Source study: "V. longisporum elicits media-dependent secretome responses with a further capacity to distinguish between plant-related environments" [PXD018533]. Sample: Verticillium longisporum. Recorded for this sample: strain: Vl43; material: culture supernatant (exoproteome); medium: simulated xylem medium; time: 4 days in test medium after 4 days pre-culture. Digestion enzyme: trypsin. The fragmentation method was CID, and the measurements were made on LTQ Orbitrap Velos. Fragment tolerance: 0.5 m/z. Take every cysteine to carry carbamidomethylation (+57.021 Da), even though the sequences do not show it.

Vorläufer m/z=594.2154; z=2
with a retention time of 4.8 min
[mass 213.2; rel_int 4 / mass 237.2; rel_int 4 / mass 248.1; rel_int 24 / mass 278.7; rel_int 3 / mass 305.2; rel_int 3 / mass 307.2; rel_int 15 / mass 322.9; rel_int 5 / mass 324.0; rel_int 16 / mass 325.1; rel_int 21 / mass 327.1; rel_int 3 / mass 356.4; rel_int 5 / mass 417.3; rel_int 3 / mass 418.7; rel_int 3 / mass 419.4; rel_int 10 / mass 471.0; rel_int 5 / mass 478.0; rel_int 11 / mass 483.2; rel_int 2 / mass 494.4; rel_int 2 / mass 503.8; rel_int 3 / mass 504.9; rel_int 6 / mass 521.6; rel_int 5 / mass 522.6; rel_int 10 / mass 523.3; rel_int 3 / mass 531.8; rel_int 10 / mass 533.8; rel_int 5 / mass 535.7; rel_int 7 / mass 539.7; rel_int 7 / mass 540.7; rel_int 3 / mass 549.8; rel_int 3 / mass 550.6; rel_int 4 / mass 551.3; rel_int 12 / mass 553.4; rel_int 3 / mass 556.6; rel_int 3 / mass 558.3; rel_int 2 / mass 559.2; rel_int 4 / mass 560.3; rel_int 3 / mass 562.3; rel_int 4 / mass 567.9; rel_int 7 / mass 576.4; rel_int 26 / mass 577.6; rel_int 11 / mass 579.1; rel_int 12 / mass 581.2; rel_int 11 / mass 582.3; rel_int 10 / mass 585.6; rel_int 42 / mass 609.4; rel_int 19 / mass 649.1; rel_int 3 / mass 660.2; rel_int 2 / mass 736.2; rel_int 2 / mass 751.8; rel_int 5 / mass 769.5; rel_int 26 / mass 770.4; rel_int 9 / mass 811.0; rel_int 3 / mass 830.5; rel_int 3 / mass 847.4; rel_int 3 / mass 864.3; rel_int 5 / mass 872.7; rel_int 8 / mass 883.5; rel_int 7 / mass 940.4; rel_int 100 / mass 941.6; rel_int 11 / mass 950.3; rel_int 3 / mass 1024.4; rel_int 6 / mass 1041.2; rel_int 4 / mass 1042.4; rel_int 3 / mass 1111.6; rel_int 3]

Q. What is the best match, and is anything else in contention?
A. SCGNCSSQCK
Assignment confidence: 99%

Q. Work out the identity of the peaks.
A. 307.2 = y2+ +CK; 522.6 = y4+ +SQ; 609.4 = y5+ +S; 769.5 = y6+ +C; 883.5 = y7+ +N; 940.4 = y8+ +G; 471.0 = y8++; 248.1 = b2+ +SC; 305.2 = b3+ +G; 419.4 = b4+ +N; 579.1 = b5+ +C; 417.3 = y3-H2O+; 562.3 = b5-NH3+; 1024.4 = b9-NH3+; 585.6 = parent-H2O++; 770.4 = y6+ 13C; 941.6 = y8+ 13C

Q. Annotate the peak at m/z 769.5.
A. m/z 769.5 is identified as y6+, representing the last 6 residues (CSSQCK), charge 1+.

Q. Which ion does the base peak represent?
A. What appears at m/z 940.4 is y8+, namely the last 8 residues (GNCSSQCK), charge 1+.